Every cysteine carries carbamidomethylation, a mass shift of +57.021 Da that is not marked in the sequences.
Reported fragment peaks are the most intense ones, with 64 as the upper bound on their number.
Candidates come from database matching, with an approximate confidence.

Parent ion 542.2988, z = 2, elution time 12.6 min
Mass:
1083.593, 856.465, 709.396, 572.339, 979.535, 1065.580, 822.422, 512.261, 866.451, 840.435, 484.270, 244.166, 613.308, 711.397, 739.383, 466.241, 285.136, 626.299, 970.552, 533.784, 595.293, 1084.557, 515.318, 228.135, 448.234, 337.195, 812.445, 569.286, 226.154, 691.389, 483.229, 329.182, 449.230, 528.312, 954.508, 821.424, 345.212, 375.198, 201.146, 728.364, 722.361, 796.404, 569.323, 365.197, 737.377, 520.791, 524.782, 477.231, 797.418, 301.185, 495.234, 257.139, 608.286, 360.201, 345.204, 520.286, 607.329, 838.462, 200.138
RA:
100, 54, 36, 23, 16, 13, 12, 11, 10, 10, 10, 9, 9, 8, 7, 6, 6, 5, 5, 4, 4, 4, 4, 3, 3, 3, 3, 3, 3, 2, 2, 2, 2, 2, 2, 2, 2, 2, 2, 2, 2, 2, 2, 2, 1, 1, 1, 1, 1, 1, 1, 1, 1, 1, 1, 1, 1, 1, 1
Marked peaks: a2 = 200.138, y2-H2O = 226.154, b2 = 228.135, y2 = 244.166, internal FH-CO = 257.139, internal FH = 285.136, internal GGIT = 329.182, y3 = 345.212, b3 = 375.198, b4-NH3 = 495.234, b4 = 512.261, y5 = 515.318, p-NH3++ = 533.784, b5 = 569.286, y6 = 572.339, b6-H2O = 608.286, b6 = 626.299, y7-H2O = 691.389, y7 = 709.396, b7-NH3 = 722.361, b7 = 739.383, a8 = 812.445, b8-H2O = 822.422, y8-H2O = 838.462, b8 = 840.435, y8 = 856.465, p = 1083.593
Rank 1: NIFHGGITPK
Estimated confidence: firm, 99%
Mods: none; Formula: C50H78N14O13; Error: -3.9 ppm; Backbone bonds with an ion: 7 of 9; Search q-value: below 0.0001; Protein: Serine/threonine protein kinase (Amuc_0196, B2UM91); Precursor neutral mass: 1082.583 Da; Order not fixed by the main ion series: N1-I2, P9-K10

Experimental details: Origin (species): Akkermansia muciniphila ATCC BAA-835. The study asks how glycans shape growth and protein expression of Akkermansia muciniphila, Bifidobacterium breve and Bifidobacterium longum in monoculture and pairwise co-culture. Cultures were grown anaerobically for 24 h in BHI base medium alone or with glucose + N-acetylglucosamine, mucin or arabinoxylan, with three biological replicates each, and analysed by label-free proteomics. Experimental condition: strain: ATCC BAA-835; treatment: monoculture; medium: BHI base medium; material: cell pellet; time: 24 h. Enzyme: trypsin. The instrument in this experiment was timsTOF Pro.